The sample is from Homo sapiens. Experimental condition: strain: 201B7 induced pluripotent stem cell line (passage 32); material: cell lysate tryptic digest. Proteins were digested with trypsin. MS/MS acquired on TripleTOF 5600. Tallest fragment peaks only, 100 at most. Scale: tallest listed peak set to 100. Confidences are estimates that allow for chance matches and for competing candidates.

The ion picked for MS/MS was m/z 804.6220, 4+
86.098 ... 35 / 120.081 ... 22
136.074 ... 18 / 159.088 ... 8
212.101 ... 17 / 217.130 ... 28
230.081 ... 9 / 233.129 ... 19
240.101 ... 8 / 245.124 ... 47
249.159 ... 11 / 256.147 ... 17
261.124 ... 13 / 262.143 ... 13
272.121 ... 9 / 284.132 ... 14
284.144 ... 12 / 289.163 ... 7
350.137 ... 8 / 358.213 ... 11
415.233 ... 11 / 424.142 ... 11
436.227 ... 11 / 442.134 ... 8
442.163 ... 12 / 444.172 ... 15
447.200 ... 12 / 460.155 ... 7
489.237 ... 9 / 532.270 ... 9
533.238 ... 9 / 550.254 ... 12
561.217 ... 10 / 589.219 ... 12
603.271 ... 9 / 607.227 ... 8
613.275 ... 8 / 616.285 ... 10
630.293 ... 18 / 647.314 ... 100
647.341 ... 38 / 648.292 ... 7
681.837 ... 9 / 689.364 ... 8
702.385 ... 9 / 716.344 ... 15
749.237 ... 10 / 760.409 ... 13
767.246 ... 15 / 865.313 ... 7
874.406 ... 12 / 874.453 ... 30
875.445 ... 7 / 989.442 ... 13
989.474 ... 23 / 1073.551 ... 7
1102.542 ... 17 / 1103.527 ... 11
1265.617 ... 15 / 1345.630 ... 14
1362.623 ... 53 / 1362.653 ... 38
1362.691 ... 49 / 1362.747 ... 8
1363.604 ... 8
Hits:
1. EQSDFC[Carbamidomethyl]PWYIGLPFIPYLDNLPNFNR, 0.90
Modified residues: carbamidomethylation on C6
Bond coverage: 12 of 25
Residues whose order the peaks leave open: E1-D4, P7-I15, P22-N23, N25-R26
Peak labels: imm. L/I at 86.098; imm. F at 120.081; imm. Y at 136.074; imm. W at 159.088; b2-H2O at 240.101; y2 at 289.163; internal LPF at 358.213; internal GLPF at 415.233; y3 at 436.227; b4-H2O at 442.163; internal PWY at 447.200; b4 at 460.155; y4-NH3 at 533.238; b5-H2O at 589.219; internal PYLDN at 603.271; b5 at 607.227; y5-NH3 at 630.293; y5 at 647.314; y11^2+ at 681.837; b6-H2O at 749.237; y6 at 760.409; b6 at 767.246; y7 at 874.453; y8 at 989.474; y9 at 1102.542; y10 at 1265.617; y11-NH3 at 1345.630; y11 at 1362.691